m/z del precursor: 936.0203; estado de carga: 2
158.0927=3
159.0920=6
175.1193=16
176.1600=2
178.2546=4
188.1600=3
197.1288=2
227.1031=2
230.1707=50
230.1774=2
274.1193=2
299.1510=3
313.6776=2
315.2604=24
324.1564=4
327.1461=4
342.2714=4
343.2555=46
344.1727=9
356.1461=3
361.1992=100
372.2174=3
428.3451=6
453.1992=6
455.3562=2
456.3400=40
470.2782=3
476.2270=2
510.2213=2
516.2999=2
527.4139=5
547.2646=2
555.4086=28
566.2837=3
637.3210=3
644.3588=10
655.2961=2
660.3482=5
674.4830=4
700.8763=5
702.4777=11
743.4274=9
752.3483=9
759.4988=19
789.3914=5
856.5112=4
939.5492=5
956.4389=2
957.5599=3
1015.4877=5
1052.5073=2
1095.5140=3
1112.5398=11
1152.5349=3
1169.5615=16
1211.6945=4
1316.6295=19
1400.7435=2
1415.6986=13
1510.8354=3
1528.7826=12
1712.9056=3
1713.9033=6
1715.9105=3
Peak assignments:
* 175.1193 = y1
* 361.1992 = y2
* 476.2270 = y3
* 547.2646 = y4
* 660.3482 = y5
* 789.3914 = y6
* 1015.4877 = y8
* 1112.5398 = y9
* 1169.5615 = y10
* 1316.6295 = y11
* 1415.6986 = y12
* 1528.7826 = y13
* 343.2555 = b1
* 456.3400 = b2
* 555.4086 = b3
* 702.4777 = b4
* 759.4988 = b5
* 1211.6945 = b9
* 1510.8354 = b12
* 158.0927 = y1-NH3
* 344.1727 = y2-NH3
* 1095.5140 = y9-NH3
* 1152.5349 = y10-NH3
* 315.2604 = a1
* 428.3451 = a2
* 527.4139 = a3
* 674.4830 = a4
* 227.1031 = int. PE
* 324.1564 = int. PPE
* 356.1461 = int. PEE
* 453.1992 = int. PPEE
* 566.2837 = int. PPEEL
* 637.3210 = int. PPEELA
* 655.2961 = int. PEELAD
* 159.0920 = immonium W
* 230.1707 = whole tag
Candidate sequences:
1. [+229.1629]-IIVFGPPEELADWR (0.99)
PTMs: a TMT 6/10/11-plex tag on the N-terminus | Chemical formula: C86[13C]4H136N19[15N]O23 | Cleavages seen: 12 of 13 | Source protein: Cof-like hydrolase (Dhaf_4730, B8FYX3) | Location: 151-164 | Species: Desulfitobacterium hafniense | Order not fixed by the main ion series: P7-E8

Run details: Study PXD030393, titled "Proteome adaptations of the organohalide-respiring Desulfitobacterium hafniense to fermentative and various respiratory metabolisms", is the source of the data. The sample originates from Desulfitobacterium hafniense DCB-2. Sample conditions: strain: DCB-2; material: cells; extract: OFF-Gel peptide fraction; fraction: 01. Enzymatic digestion was performed using trypsin. Setup: Orbitrap Fusion Lumos, HCD.